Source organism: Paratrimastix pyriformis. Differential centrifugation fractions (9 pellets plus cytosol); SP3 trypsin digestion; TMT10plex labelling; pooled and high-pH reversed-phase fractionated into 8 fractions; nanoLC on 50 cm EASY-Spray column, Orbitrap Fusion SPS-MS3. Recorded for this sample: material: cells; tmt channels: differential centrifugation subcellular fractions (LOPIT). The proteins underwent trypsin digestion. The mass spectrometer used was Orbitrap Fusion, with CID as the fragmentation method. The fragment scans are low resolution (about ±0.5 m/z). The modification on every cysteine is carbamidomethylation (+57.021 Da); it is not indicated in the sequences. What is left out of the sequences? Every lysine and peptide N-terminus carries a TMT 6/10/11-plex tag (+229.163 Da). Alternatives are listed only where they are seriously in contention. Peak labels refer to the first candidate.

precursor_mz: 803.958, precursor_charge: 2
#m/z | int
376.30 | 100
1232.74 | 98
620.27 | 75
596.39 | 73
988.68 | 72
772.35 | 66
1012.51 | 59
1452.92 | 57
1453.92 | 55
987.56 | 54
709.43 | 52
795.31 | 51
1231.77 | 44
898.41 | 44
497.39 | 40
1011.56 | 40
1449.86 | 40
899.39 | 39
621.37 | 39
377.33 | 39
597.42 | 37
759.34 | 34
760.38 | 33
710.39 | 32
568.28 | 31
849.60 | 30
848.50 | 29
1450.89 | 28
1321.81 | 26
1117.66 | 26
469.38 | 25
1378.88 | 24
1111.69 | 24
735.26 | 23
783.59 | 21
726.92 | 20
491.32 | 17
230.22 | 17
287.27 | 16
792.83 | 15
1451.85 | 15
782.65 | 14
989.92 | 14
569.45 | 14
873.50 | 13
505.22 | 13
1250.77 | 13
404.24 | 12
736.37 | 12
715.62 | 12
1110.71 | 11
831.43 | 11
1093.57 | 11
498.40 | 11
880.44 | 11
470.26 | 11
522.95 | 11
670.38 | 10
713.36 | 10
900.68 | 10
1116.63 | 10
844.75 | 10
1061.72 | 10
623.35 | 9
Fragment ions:
- 376.30: y1
- 491.32: y2
- 620.27: y3
- 735.26: y4
- 898.41: y5
- 1011.56: y6
- 1110.71: y7
- 287.27: b1
- 497.39: b3
- 596.39: b4
- 709.43: b5
- 987.56: b7
- 1116.63: b8
- 1231.77: b9
- 880.44: y5-H2O
- 1093.57: y7-NH3
- 469.38: a3
- 795.31: parent-H2O++
- 498.40: b3 iso1
- 597.42: b4 iso1
- 621.37: y3 iso1
- 736.37: y4 iso1
Call: GPLVIYN[Deamidated]EDK
Reliability: very high, 98%
Modified residues: deamidation on N7
Explained intensity: 41%
Protein match: 60S ribosomal protein L4-B (PAPYR_3199, A0ABQ8UQ40)
Observed mass: 1605.901 Da